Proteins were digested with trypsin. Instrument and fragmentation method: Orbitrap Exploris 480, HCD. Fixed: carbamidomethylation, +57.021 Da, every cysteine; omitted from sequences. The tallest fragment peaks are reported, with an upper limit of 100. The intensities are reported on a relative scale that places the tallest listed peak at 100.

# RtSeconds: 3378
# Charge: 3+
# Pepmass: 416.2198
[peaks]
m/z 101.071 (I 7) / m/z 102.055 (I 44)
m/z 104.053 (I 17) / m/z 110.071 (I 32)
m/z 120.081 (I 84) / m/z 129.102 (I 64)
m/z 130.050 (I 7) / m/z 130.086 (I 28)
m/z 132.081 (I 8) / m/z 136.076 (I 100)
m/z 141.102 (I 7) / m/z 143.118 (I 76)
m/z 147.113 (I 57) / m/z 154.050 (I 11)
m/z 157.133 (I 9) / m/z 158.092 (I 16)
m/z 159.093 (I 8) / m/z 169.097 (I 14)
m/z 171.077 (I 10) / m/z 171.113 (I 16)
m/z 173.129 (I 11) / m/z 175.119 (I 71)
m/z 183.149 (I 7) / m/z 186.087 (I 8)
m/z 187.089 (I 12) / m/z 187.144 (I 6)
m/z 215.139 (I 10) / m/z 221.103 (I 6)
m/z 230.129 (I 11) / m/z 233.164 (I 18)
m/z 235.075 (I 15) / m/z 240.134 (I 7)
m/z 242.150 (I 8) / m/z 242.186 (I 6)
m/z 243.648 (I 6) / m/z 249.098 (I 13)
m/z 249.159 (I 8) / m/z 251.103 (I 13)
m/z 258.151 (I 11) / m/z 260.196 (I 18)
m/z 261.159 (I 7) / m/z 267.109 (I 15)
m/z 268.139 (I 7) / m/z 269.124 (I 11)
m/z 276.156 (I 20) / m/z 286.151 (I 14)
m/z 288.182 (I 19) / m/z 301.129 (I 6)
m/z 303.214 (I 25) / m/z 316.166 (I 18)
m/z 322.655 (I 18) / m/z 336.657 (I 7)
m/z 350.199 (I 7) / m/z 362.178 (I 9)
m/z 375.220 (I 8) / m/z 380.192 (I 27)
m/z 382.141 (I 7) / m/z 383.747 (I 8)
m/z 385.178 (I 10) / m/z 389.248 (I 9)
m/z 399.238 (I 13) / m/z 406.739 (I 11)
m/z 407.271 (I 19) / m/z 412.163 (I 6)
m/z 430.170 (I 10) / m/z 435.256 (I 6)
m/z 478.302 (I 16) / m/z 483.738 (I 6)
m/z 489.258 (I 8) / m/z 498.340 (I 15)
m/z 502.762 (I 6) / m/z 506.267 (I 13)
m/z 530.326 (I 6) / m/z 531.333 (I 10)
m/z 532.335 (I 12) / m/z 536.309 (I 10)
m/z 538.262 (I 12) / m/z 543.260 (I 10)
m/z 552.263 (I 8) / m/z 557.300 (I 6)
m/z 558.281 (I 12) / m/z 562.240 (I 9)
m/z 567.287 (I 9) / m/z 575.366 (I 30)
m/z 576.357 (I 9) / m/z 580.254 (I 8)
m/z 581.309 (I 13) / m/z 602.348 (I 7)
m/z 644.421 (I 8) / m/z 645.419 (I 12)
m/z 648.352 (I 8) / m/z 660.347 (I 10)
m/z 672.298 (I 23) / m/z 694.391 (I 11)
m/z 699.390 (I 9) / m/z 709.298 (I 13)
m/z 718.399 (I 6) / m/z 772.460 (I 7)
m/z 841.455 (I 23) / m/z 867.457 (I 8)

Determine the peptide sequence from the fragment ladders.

Precursor record: m/z 416.2198 | charge 3+ | neutral mass 1245.638 Da.

Reading from the C-terminal end, the y series starts at water plus a proton (19.018):
y1 147.113: +128.095 = K
y2 260.196: +113.083 = L/I
y3 407.271: +147.075 = F
y4 478.302: +71.031 = A
y5 575.366: +97.064 = P
y7 867.457: +292.091 = maybe E + Y; order not shown
What is left from the last y ion to MH+: 379.19 = an unread stretch

b series, read from the N-terminus, starting from a proton (1.007):
b ion 380.192: +379.185 = an unread stretch
b ion 543.260: +163.068 = Y
b ion 672.298: +129.038 = E

So far the sequence reads <379.185>YEPAFLK, with masses in place of the unread parts. Any L could be I.

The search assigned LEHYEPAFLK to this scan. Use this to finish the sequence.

379.185: LEH, 379.186 by calculation
Peptide mass: 1245.639 Da (calculated).

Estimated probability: 0.99
Matched peaks: 102.06 is immonium E; 110.07 is immonium H; 120.08 is immonium F; 129.10 is y1-H2O; 130.09 is y1-NH3; 136.08 is immonium Y; 147.11 is y1; 215.14 is a2; 242.19 is y2-H2O; 260.20 is y2; 288.18 is y5^2; 316.17 is internal PAF; 336.66 is b5^2; 362.18 is b3-H2O; 380.19 is b3; 385.18 is b6^2; 407.27 is y3; 412.16 is internal EHY-H2O; 430.17 is internal EHY; 478.30 is y4; 502.76 is y8^2; 543.26 is b4; 558.28 is y9-H2O^2; 567.29 is y9^2; 575.37 is y5; 672.30 is b5; 867.46 is y7